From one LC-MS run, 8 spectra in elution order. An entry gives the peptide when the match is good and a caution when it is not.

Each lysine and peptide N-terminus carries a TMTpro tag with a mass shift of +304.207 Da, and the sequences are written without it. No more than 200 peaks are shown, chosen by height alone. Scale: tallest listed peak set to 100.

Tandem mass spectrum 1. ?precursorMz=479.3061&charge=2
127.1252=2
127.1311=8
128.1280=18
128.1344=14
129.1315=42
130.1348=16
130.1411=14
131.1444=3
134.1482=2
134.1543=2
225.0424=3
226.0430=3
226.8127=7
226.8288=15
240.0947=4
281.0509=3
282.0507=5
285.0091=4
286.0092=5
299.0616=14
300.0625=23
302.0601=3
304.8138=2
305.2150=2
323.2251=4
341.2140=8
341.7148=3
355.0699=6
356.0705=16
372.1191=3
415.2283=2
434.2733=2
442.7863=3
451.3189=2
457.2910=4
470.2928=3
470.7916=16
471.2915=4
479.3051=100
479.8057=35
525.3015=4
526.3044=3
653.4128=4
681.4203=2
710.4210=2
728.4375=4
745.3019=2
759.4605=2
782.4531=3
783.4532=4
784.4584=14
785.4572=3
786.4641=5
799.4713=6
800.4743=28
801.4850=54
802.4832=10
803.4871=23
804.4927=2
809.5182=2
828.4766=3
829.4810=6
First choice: none found

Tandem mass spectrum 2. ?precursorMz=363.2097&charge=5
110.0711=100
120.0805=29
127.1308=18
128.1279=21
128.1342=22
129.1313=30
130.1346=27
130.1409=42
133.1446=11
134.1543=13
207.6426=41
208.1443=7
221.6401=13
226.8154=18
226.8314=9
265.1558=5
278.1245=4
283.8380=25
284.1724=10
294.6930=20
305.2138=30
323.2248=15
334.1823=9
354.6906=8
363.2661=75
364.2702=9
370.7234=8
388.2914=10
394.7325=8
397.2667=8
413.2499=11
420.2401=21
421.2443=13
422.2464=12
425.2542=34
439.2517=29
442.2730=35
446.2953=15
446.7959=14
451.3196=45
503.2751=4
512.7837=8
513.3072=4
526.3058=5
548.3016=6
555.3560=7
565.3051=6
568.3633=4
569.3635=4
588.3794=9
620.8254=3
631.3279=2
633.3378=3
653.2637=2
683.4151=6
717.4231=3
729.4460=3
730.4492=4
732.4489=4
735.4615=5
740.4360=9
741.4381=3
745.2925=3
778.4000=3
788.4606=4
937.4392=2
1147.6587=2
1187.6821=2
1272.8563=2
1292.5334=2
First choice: unidentified

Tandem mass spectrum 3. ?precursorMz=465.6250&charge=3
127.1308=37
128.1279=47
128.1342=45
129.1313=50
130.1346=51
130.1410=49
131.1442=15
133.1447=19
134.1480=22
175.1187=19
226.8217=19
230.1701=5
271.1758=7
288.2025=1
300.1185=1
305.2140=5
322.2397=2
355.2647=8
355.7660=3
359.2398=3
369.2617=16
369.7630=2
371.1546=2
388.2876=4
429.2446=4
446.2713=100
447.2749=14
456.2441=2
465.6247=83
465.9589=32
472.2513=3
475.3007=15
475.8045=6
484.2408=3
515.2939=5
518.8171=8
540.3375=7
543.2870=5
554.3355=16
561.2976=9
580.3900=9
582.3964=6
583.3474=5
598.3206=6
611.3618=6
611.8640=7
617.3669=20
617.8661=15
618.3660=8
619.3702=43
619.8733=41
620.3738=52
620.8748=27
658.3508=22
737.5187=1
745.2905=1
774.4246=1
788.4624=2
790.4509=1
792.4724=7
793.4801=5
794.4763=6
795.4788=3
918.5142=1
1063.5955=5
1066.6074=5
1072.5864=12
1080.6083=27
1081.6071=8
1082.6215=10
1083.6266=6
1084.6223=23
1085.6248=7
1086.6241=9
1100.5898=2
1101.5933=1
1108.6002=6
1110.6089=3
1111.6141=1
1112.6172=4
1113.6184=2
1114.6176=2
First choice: no confident match

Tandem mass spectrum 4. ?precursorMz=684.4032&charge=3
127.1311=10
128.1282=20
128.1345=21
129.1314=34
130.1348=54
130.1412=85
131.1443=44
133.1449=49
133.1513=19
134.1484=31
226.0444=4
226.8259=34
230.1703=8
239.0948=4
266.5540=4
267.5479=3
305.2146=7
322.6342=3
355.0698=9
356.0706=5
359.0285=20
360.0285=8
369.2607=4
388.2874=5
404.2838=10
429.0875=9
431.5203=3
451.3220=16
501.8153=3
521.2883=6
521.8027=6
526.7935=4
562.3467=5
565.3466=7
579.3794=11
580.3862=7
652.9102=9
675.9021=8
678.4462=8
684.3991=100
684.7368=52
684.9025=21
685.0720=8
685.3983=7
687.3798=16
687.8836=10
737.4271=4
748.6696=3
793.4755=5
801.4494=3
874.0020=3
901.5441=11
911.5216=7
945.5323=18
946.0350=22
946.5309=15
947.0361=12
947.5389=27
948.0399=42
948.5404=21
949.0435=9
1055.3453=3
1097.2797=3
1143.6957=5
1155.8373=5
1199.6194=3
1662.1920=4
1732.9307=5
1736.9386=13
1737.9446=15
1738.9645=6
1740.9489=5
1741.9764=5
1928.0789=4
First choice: KYTQEDVQK
ID confidence: 95%
Runners-up: none
Chemical formula: C73[13C]21H154N16[15N]6O27
Monoisotopic mass: 2050.1880 Da
Protein: Fe-S oxidoreductase (Bd1940, Q6MLR6)
Peaks accounted for:
* 684.3991 = p+++
* 130.1412 = reporter ion
* 130.1348 = reporter ion
* 684.7368 = p+++ isotope
* 133.1449 = reporter ion
* 131.1443 = reporter ion
* 129.1314 = reporter ion
* 134.1484 = reporter ion
* 128.1345 = reporter ion
* 128.1282 = reporter ion
* 133.1513 = reporter ion
* 687.3798 = b(6)++
* 451.3220 = y(1)+
* 579.3794 = y(2)+
* 687.8836 = b(6)++ isotope
* 127.1311 = reporter ion
* 685.0720 = p+++ 2nd isotope
* 678.4462 = y(3)+
* 305.2146 = cleaved tag
* 580.3862 = y(2)+ isotope
* 565.3466 = b(4)++
* 793.4755 = y(4)+
* 562.3467 = y(2)-NH3+
* 369.2607 = b(1)++

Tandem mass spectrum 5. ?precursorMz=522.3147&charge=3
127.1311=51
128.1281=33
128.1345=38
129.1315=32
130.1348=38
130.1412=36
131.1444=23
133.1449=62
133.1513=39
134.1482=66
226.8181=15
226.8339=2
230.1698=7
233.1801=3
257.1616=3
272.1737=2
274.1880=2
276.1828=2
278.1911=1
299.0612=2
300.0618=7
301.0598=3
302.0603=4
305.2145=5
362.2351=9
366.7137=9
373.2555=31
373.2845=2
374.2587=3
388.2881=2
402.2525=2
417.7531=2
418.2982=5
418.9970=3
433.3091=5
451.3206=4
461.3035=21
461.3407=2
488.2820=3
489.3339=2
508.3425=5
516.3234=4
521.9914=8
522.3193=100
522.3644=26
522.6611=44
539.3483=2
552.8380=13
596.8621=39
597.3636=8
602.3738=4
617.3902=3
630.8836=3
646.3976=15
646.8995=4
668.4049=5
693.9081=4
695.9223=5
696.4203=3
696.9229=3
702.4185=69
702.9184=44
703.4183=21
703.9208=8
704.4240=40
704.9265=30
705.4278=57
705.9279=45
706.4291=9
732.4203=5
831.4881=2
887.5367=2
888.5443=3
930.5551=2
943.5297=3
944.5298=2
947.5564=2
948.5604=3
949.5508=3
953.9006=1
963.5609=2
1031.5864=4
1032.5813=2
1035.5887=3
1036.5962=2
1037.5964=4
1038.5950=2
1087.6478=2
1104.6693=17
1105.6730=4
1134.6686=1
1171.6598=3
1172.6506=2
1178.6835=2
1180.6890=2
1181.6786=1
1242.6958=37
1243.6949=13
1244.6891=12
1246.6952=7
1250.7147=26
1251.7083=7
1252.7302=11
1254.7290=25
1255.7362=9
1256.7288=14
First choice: IAQNPTQGK
ID confidence: 55%
Runners-up: something unlisted [45%]
Peaks accounted for:
* 134.1482 = reporter ion
* 133.1449 = reporter ion
* 127.1311 = reporter ion
* 133.1513 = reporter ion
* 130.1348 = reporter ion
* 128.1345 = reporter ion
* 130.1412 = reporter ion
* 128.1281 = reporter ion
* 129.1315 = reporter ion
* 131.1444 = reporter ion
* 508.3425 = y(2)+
* 433.3091 = y(1)-H2O+
* 305.2145 = cleaved tag
* 418.2982 = b(1)+
* 451.3206 = y(1)+
* 617.3902 = b(3)+
* 489.3339 = b(2)+
* 461.3407 = a(2)+
* 417.7531 = y(5)++

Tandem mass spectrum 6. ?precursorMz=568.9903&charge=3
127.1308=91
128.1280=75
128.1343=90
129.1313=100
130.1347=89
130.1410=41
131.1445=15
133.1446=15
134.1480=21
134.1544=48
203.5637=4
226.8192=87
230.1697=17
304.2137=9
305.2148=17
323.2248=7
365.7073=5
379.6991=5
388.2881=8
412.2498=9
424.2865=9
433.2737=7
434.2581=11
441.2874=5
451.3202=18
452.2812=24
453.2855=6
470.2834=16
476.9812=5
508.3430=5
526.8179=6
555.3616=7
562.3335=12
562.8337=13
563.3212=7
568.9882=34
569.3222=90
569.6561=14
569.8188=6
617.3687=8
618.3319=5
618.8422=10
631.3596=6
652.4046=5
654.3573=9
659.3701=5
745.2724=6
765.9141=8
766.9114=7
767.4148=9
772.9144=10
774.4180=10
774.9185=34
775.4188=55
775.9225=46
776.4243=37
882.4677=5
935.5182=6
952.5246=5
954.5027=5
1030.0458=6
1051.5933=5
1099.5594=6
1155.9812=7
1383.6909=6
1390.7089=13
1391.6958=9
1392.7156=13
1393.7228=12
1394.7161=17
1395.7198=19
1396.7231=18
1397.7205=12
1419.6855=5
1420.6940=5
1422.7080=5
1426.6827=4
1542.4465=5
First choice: unassigned

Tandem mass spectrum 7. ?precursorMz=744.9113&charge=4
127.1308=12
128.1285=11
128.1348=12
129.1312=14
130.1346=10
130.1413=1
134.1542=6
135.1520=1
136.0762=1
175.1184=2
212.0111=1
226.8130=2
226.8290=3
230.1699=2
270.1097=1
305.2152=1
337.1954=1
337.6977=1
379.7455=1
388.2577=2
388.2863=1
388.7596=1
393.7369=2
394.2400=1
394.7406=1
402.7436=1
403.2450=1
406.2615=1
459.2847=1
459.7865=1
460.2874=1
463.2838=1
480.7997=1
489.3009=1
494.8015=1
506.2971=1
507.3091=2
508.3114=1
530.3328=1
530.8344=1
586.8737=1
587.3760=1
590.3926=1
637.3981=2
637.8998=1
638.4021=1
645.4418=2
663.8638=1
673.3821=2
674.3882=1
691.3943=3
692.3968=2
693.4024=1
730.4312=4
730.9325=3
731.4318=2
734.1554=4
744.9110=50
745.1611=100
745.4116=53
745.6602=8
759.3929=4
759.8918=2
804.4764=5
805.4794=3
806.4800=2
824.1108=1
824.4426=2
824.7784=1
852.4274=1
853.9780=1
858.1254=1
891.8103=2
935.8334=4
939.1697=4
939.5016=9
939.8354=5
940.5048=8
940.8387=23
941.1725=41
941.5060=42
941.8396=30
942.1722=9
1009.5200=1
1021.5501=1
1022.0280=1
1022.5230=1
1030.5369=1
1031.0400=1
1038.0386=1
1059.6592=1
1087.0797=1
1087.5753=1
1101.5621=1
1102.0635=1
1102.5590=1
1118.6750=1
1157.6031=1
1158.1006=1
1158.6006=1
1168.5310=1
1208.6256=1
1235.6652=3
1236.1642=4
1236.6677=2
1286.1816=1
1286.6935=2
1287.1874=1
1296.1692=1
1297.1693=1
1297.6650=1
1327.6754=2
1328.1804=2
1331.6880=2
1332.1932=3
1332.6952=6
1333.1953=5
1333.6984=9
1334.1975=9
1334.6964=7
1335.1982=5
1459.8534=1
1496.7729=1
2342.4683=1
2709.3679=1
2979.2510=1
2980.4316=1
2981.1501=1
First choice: no confident match

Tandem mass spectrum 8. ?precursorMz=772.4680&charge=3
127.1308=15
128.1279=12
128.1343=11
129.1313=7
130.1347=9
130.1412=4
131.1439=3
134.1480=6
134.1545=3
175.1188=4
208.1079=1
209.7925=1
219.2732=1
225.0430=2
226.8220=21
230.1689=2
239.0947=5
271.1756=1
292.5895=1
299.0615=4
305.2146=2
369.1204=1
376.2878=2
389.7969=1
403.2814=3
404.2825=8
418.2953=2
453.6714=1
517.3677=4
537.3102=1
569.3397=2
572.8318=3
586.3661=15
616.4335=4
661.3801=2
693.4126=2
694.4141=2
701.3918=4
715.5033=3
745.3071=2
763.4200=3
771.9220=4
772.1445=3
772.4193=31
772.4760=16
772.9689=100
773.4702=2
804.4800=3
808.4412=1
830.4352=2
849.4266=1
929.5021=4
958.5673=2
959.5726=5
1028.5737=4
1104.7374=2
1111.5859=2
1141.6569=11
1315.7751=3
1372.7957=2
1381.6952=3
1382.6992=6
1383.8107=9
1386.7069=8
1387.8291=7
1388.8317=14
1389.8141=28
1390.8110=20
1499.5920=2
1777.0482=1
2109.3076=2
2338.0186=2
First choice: none found
Some peaks fit a peptide that may have been co-isolated: VLVVEDNALLR (2+, m/z 772.97): y(1)+ 175.1188, b(2)+ 517.3677, y(5)+ 586.3661, b(3)+ 616.4335, y(6)+ 701.3918, b(4)+ 715.5033, y(7)+ 830.4352, y(8)+ 929.5021, b(6)+ 959.5726, y(9)+ 1028.5737, y(10)+ 1141.6569

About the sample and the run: This one is from Bdellovibrio bacteriovorus HD100. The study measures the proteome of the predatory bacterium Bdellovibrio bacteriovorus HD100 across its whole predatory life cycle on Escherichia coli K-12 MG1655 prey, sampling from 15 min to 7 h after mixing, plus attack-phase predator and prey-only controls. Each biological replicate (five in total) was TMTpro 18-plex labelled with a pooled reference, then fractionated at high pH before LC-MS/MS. The sample: strain: HD100 and K-12 MG1655; material: cell pellet; genotype: wild type; medium: Ca/HEPES buffer. The peptides come from proteins digested with trypsin. Acquisition was done on Orbitrap Fusion Lumos.